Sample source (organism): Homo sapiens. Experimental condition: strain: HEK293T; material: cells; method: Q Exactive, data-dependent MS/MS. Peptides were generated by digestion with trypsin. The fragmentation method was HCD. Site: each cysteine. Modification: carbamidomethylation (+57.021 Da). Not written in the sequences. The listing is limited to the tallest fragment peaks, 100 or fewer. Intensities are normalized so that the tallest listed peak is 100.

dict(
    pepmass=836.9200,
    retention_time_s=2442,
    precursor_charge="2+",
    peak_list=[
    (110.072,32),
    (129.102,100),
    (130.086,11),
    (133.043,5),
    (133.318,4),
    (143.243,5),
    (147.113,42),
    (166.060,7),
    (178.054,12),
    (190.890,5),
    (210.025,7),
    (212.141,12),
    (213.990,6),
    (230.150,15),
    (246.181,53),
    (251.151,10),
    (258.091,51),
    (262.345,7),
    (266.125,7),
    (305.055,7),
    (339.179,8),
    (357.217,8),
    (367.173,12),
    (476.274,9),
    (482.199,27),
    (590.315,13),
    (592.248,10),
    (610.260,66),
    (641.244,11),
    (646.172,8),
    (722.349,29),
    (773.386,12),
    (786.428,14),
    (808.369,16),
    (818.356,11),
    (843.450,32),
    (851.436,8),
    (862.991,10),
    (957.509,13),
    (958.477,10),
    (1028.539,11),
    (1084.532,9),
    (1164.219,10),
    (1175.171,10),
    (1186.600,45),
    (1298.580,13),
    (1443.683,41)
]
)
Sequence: KTPCGTANGPVNTEVK
How sure: high, 99%
Modified residues: only the fixed ones | Elemental formula: C69H117N21O25S | Monoisotopic mass: 1671.8250 Da | Protein: PHD finger protein 12 (PHF12, Q96QT6) | Location: 531-546 | Taxon: Homo sapiens | Precursor neutral mass: 1671.825 Da | Stretches of unproven order: K1-T2, P3-C4, G5-T6, P10-V11, T13-E14
Marked peaks:
129.102	y1-H2O
130.086	y1-NH3
133.043	imm(C(cam))
147.113	y1
212.141	b2-H2O
230.150	b2
246.181	y2
258.091	internal PC
357.217	y3-H2O
476.274	y4
590.315	y5
722.349	y14^2
786.428	y7
843.450	y8
957.509	y9
1028.539	y10
1186.600	y12
1443.683	y14